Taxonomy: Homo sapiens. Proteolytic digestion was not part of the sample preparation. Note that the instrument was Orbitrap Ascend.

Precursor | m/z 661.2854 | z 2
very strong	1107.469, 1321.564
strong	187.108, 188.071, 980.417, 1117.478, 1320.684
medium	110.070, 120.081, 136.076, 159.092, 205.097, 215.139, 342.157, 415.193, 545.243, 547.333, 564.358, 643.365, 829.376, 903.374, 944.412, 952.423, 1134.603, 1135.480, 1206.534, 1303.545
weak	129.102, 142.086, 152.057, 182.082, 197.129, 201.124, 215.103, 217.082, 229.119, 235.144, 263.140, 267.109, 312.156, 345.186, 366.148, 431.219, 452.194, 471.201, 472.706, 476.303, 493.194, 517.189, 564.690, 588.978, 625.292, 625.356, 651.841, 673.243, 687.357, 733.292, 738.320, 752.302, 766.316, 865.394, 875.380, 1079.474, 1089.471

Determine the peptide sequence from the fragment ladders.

The 2+ precursor at m/z 661.2854 corresponds to a neutral mass of 1320.556 Da.

The y series is read from the C-terminus and starts from water plus a proton (19.018):
y1 205.097: +186.079 = W
y2 342.157: +137.060 = H
y3 471.201: +129.044 = E
y(n) 829.376: +358.175 = a gap (residues unknown)
y(n) 944.412: +115.036 = D
y(n) 1107.469: +163.057 = Y
y(n) 1206.534: +99.065 = V
MH+ - last y ion: 115.03 = D

From the N-terminus, the b series, with one proton (1.007) as its origin:
b2 215.103: +214.096 = possibly D + V
b4 493.194: +278.091 = possibly D + Y, or F + M, or M + M(+15.99)
b6 752.302: +259.108 = possibly C + R, or M + Q
b8 980.417: +228.115 = possibly D + L/I, or E + V
b9 1117.478: +137.061 = H
From the last b ion to the whole peptide (MH+, less water): 186.07 = W

From b 752.302, y 471.201 and the neutral mass: 99.07 = V

So far the sequence reads DVYD<259.108>VEHW, with masses in place of the unread parts.

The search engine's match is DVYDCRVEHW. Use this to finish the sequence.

Gap 259.108 -> CR (259.110)
Calculated mass 1320.556 Da; observed 1320.556 Da.

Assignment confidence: near certain, 99%
Assigned peaks:
ion	m/z
y1 +W	205.097
y2 +H	342.157
y3 +E	471.201
y6 +CRV	829.376
y6++	415.193
y7 +D	944.412
y7++	472.706
y8 +Y	1107.469
y9 +V	1206.534
b2 +DV	215.103
b4 +YD	493.194
b6 +CR	752.302
b8 +VE	980.417
b9 +H	1117.478
a2	187.108
a8	952.423
p	1321.564
VE-CO internal	201.124
VE internal	229.119
VY-CO internal	235.144
VY internal	263.140
EH internal	267.109
imm H	110.070
imm Y	136.076
imm W	159.092